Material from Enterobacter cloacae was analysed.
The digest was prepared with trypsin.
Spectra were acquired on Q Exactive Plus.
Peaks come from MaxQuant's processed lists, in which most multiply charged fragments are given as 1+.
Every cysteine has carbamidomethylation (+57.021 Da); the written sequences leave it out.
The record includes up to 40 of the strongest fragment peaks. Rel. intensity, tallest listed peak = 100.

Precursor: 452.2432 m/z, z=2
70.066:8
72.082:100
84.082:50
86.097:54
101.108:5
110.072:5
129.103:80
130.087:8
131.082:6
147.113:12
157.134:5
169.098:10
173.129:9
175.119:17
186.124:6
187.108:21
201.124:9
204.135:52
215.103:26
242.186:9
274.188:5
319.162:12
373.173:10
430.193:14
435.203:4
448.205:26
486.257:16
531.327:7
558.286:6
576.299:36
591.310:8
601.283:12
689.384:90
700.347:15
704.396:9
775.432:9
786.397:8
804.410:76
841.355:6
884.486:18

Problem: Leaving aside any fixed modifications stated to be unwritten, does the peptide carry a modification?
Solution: No.

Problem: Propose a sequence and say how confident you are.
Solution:
1. VDLKEDGK (99%)

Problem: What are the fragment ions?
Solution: 147.113 -> y1+ | 204.135 -> y2+ | 319.162 -> y3+ | 448.205 -> y4+ | 576.299 -> y5+ | 689.384 -> y6+ | 804.410 -> y7+ | 215.103 -> b2+ | 700.347 -> b6+ | 129.103 -> y1-H2O+ | 130.087 -> y1-NH3+ | 186.124 -> y2-H2O+ | 430.193 -> y4-H2O+ | 558.286 -> y5-H2O+ | 786.397 -> y7-H2O+ | 187.108 -> a2+ | 242.186 -> internal-LK | 373.173 -> internal-KED | 486.257 -> internal-DLKE | 72.082 -> imm V | 84.082 -> imm K-NH3 | 86.097 -> imm L/I | 101.108 -> imm K

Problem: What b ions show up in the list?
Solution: b2 and b6.

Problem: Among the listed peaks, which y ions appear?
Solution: y1, y2, y3, y4, y5, y6 and y7.